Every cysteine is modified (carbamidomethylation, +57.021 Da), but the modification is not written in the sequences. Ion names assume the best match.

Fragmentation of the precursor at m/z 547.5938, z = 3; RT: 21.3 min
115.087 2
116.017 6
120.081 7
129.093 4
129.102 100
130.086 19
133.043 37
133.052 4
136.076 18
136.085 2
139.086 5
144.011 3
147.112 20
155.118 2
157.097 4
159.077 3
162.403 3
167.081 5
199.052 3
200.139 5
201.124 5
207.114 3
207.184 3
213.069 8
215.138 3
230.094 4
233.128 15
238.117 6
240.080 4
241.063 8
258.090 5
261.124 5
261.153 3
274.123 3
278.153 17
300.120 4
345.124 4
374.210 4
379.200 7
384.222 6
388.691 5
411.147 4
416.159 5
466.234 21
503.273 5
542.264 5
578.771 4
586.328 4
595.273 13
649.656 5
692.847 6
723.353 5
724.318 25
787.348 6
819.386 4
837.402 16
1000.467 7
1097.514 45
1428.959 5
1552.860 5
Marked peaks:
- y1-H2O, 129.102
- y1-NH3, 130.086
- a1, 133.043
- imm Y, 136.076
- y1, 147.112
- internal SA, 159.077
- internal AK, 200.139
- a2, 230.094
- b2-H2O, 240.080
- b2, 258.090
- y2-NH3, 261.124
- y2, 278.153
- b3, 345.124
- internal PYL, 374.210
- y3, 379.200
- internal PSAK, 384.222
- b4, 416.159
- y4, 466.234
- y5, 595.273
- y6, 724.318
- b7-NH3, 787.348
- y7-H2O, 819.386
- y7, 837.402
- y8, 1000.467
- y9, 1097.514
First choice: CPSAKPYLEESTMK - 0.99
Calculated monoisotopic mass: 1639.7586 Da
Explained intensity: 71%
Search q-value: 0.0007
Measured neutral mass: 1639.760 Da

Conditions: The sample was taken from Salmo salar. Experimental condition: material: skin mucus; time: 7 weeks of feeding. Peptides were generated by digestion with trypsin. Acquisition details: instrument Q Exactive, fragmentation HCD.